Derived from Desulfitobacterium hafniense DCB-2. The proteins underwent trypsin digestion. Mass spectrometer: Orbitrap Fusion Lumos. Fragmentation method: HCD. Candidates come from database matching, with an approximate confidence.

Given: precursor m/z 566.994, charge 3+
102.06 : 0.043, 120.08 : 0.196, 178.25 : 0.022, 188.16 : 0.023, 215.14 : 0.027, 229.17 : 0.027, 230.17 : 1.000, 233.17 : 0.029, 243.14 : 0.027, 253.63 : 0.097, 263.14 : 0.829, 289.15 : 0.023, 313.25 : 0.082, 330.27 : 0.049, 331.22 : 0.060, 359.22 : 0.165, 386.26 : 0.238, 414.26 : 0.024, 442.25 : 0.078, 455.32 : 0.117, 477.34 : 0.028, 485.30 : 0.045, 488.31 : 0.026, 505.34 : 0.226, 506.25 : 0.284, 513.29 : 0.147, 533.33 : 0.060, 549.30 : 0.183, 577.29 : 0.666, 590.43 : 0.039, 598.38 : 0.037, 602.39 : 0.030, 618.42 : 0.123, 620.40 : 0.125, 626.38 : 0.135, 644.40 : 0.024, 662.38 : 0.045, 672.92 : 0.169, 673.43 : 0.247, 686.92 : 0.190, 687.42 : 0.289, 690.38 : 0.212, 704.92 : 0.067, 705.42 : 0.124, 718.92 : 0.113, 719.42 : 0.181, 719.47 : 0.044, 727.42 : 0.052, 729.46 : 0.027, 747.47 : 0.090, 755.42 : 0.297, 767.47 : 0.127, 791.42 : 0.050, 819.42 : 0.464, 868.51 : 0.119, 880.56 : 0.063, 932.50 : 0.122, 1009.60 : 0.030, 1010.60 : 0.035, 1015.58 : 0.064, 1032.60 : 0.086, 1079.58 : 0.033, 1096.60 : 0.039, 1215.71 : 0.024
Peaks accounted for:
| m/z | ion |
|---|---|
| 263.14 | y2 +PF |
| 620.40 | y3 +K[TMT6plex] |
| 767.47 | y4 +F |
| 880.56 | y5 +L |
| 1009.60 | y6 +E |
| 359.22 | b1 +[TMT6plex]-E |
| 506.25 | b2 +M[Oxidation] |
| 577.29 | b3 +A |
| 690.38 | b4 +L |
| 819.42 | b5 +E |
| 932.50 | b6 +L |
| 1079.58 | b7 +F |
| 718.92 | b8++ +K[TMT6plex] |
| 602.39 | y3-H2O |
| 442.25 | b2-CH4SO |
| 513.29 | b3-CH4SO |
| 626.38 | b4-CH4SO |
| 755.42 | b5-CH4SO |
| 868.51 | b6-CH4SO |
| 1015.58 | b7-CH4SO |
| 331.22 | a1 |
| 549.30 | a3 |
| 662.38 | a4 |
| 791.42 | a5 |
| 215.14 | internal-LE-CO |
| 243.14 | internal-LE |
| 455.32 | internal-K[TMT6plex]P |
| 477.34 | internal-FK[TMT6plex]-CO |
| 505.34 | internal-FK[TMT6plex] |
| 618.42 | internal-LFK[TMT6plex] |
| 747.47 | internal-ELFK[TMT6plex] |
| 102.06 | Imm-E |
| 120.08 | Imm-F |
| 230.17 | cleaved tag |
| 719.42 | b8++ isotope |
| 1010.60 | y6 isotope |
Sequences that fit:
1. [TMT6plex]-EM[Oxidation]ALELFK[TMT6plex]PF [confident, 99%]
Mods: a TMT 6/10/11-plex tag on the N-terminus, oxidation on M2 and a TMT 6/10/11-plex tag on K8
Molecular formula: C75[13C]8H129N13[15N]2O20S
Monoisotopic mass: 1697.9468 Da
Backbone bonds with an ion: 8 of 9
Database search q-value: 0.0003
Protein match: DNA-directed RNA polymerase subunit beta' (rpoC, Q250N9)
Peptide ends: one end was not made by the enzyme